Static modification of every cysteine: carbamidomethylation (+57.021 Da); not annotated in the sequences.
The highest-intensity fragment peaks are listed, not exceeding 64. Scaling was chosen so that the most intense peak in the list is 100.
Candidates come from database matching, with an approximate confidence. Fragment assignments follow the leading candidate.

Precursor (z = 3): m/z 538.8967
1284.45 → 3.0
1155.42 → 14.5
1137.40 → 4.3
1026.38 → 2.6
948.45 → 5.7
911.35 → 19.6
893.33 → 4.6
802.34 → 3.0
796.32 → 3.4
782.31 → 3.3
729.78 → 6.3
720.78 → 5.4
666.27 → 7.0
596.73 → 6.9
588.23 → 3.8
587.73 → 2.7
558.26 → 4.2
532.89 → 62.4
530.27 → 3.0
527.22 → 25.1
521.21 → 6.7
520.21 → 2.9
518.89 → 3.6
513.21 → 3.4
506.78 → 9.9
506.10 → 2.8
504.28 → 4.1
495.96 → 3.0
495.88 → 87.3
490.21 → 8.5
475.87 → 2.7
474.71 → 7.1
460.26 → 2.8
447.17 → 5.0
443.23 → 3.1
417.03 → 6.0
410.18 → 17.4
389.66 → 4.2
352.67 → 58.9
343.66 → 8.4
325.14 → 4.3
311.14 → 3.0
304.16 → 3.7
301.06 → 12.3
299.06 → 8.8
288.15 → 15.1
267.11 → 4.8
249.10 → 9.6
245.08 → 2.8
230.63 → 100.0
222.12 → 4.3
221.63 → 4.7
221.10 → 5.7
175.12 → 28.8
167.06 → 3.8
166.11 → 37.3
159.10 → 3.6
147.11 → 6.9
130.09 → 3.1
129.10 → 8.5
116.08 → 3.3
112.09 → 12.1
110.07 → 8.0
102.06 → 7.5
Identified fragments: 230.63 is y3^2+, 495.88 is y11^3+, 532.89 is precursor-18^3+, 352.67 is y5^2+, 166.11 is y2^2+, 175.12 is y1, 911.35 is b7, 410.18 is y6^2+, 288.15 is y4^2+, 1155.42 is b9, 112.09 is Imm-R-17, 249.10 is b2-18, 343.66 is y5-18^2+, 110.07 is Imm-H, 102.06 is a1, 474.71 is y7^2+, 666.27 is y10-17^2+, 596.73 is y9^2+, 521.21 is b4-17, 720.78 is b11^2+, 447.17 is b7-18^2+, 267.11 is b2, 221.63 is y3-18^2+, 893.33 is b7-18, 1137.40 is b9-18, 222.12 is y3-17^2+, 325.14 is b5-18^2+, 389.66 is b6-18^2+, 558.26 is y4-17, 588.23 is y9-18^2+ M+1, 796.32 is b6, 443.23 is y3-17, 1284.45 is b10, 802.34 is y6-17, 460.26 is y3, 245.08 is internal DE, 587.73 is y9-18^2+
Candidates: {"EHRDEEDEDERR": "99%"}
Modified residues: none | Formula: C61H95N23O29 | Calculated monoisotopic mass: 1613.6666 Da | Bond coverage: 10 of 11 | Protein: CWF21 domain-containing protein (AXG93_517s1310, A0A176VLH2) | Protein positions: 284-295 | Organism: Marchantia polymorpha | Neutral mass: 1613.668 Da | Residues whose order the peaks leave open: D4-E5

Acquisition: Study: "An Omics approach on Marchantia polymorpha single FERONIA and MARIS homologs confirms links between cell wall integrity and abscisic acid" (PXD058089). Sample from Marchantia polymorpha. Conditions of this sample: run type: fraction series; material: thallus with rhizoids; pooled conditions: Tak-1, Tak-2, Mpfer-1, Mpmri-1; extract: strong cation exchange fractionation; fraction: SCX fraction 8. The sample was digested using trypsin. Instrument and fragmentation method: Q Exactive Plus, HCD.